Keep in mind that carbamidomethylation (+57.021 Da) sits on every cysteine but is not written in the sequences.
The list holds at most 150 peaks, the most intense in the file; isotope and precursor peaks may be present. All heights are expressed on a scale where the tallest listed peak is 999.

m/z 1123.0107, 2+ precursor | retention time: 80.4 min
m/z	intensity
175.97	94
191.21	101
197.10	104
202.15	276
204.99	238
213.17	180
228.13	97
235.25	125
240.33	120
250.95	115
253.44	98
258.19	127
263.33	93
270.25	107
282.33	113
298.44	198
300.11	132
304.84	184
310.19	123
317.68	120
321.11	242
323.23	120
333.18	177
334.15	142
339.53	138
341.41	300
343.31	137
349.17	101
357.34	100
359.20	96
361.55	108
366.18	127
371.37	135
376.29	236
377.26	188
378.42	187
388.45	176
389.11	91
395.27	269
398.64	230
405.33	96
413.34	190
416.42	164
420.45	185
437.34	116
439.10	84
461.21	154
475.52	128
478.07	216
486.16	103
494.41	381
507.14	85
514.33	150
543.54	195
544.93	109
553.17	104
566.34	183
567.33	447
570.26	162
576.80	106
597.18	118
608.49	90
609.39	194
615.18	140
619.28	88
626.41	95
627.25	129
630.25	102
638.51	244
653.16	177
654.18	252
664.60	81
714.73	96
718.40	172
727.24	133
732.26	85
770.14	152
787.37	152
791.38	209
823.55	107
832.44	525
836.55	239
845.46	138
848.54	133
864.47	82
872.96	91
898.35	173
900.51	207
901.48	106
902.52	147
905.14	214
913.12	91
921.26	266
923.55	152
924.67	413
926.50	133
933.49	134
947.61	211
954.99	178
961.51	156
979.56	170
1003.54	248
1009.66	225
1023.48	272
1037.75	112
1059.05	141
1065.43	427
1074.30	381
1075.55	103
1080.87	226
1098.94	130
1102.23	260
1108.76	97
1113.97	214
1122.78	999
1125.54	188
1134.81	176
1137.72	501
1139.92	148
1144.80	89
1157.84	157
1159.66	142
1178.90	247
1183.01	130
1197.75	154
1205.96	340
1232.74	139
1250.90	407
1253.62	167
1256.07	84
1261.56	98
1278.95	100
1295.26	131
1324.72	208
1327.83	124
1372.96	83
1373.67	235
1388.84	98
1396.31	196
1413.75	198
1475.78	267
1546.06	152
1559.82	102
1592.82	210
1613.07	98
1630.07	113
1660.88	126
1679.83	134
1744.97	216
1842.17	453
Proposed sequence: FDAAPDNTYLTLSTDEDAASK
Confidence: 90%
Elemental formula: C96H145N23O39; Calculated mass: 2244.0070 Da; Error: -0.1 ppm; Matched intensity: 12%; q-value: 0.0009; Species: Deinococcus radiodurans; Stretches of unproven order: F1-D2, P5-T8, T11-L12, T14-D17, A18-K21
Fragment annotation: a2 = 235.25, b2 = 263.33, y4 = 376.29, b4 = 405.33, b8 = 832.44, y8 = 836.55, y17++ = 921.26, y9 = 923.55, b10 = 1108.76, p-H2O++ = 1113.97, y11 = 1137.72, y12-H2O = 1232.74, y12 = 1250.90, y13 = 1413.75

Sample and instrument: For digestion, trypsin was used. MS/MS fragmentation: HCD. Low-resolution MS/MS; allow 0.5 m/z on fragment masses.